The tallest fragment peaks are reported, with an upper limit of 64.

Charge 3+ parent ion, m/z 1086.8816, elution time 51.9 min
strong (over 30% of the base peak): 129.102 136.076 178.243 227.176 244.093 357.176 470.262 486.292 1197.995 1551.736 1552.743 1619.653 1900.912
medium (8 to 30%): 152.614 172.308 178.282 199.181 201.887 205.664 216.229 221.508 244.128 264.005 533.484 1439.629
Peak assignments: 486.292 -> y4 | 1551.736 -> y14 | 227.176 -> b2 | 470.262 -> b4 | 129.102 -> y1-H2O | 199.181 -> a2 | 357.176 -> internal-LDQ | 136.076 -> Imm-Y | 1552.743 -> y14 iso1
Assignment: LLDQIGVEYTLLYGEPTGDFAHNPEPIEK, 60%

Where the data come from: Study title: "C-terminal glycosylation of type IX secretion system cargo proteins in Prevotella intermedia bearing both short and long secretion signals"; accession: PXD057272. Biological source: Prevotella intermedia ATCC 25611 = DSM 20706. The peptides result from digestion with trypsin. Instrument of acquisition: Orbitrap Fusion Lumos.